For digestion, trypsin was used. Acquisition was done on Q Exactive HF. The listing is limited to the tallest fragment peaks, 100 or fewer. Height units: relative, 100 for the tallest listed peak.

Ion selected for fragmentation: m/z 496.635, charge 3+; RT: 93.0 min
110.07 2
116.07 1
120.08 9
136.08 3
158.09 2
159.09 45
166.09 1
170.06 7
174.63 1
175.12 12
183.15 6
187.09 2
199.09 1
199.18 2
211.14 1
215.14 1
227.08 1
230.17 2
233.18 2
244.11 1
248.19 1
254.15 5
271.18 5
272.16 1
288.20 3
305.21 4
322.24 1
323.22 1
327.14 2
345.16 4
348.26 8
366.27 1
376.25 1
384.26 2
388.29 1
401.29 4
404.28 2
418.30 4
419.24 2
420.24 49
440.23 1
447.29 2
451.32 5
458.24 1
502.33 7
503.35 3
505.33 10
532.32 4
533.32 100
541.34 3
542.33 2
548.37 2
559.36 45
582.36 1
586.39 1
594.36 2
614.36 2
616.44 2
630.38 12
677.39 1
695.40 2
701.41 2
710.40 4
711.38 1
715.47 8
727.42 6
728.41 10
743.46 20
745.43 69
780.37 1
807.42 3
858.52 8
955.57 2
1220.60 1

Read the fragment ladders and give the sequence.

With a charge of 3+, the precursor at m/z 496.635 amounts to 1486.883 Da as a neutral molecule.

y-ion ladder, read starting at the C-terminus, from H2O plus a proton (19.018):
y1 175.12: +156.10 = R
y2 288.20: +113.08 = L/I
y3 401.29: +113.09 = L/I
y4 502.33: +101.04 = T
y5 559.36: +57.03 = G
y6 745.43: +186.07 = W
y7 858.52: +113.09 = L/I
y8 955.57: +97.05 = P
Gap from the last y ion to MH+: 532.32 = possibly D + L/I, or E + V, after taking off the terminal +304.21

Take a proton (1.007) as the start and read the b series from the N-terminus:
b1 420.24: +419.23 = D with the terminal +304.21
b2 533.32: +113.08 = L/I
b3 630.38: +97.06 = P
b4 743.46: +113.08 = L/I

The matched sequence, (tmtpro)-DIPIWGTLIR, has a theoretical mass of 1486.883 Da. The mass differences alone cannot distinguish L from I.

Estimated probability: 99%
Ion assignments: 175.12: y1, 288.20: y2, 401.29: y3, 502.33: y4, 559.36: y5, 745.43: y6, 858.52: y7, 955.57: y8, 420.24: b1, 533.32: b2, 630.38: b3, 743.46: b4, 158.09: y1-NH3, 271.18: y2-NH3, 384.26: y3-NH3, 541.34: y5-H2O, 542.33: y5-NH3, 727.42: y6-H2O, 728.41: y6-NH3, 505.33: a2, 715.47: a4, 183.15: internal IP-CO, 211.14: internal IP, 215.14: internal TL, 244.11: internal WG, 254.15: internal GTL-H2O, 272.16: internal GTL, 327.14: internal WGT-H2O, 345.16: internal WGT, 458.24: internal IWGT, 159.09: imm W, 305.21: tag ion